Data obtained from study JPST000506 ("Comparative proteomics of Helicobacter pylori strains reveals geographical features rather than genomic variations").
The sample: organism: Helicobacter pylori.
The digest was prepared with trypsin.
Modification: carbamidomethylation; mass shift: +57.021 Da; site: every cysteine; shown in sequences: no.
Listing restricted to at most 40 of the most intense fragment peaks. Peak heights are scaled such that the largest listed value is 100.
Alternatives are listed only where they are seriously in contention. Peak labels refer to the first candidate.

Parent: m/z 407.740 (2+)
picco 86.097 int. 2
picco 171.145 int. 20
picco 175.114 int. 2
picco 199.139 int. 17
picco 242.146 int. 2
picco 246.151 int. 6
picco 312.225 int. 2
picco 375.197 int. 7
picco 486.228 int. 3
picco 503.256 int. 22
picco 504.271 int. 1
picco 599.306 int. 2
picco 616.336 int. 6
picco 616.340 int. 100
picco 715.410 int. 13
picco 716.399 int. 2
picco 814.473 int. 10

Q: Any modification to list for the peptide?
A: No, none to report.

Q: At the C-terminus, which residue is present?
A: Arginine (R).

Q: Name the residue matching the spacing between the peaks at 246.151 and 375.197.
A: Spacing 129.046 -> glutamate (E), residue mass 129.043.

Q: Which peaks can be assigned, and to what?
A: 246.151: y2, 375.197: y3, 503.256: y4, 616.340: y5, 715.410: y6, 312.225: b3, 486.228: y4-17, 599.306: y5-17, 814.473: prec, 86.097: imm. L/I

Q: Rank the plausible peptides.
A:
* VVLQEAR 99%

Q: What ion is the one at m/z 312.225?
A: The identity of the m/z 312.225 peak is b3: the first 3 residues (VVL), charge 1+.

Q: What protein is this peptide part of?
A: Biotin synthase (bioB, O25956, Helicobacter pylori), residues 44 to 50.

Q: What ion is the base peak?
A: Peak at m/z 616.340, assigned y5: the last 5 residues (LQEAR), charge 1+.

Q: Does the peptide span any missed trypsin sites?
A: None present.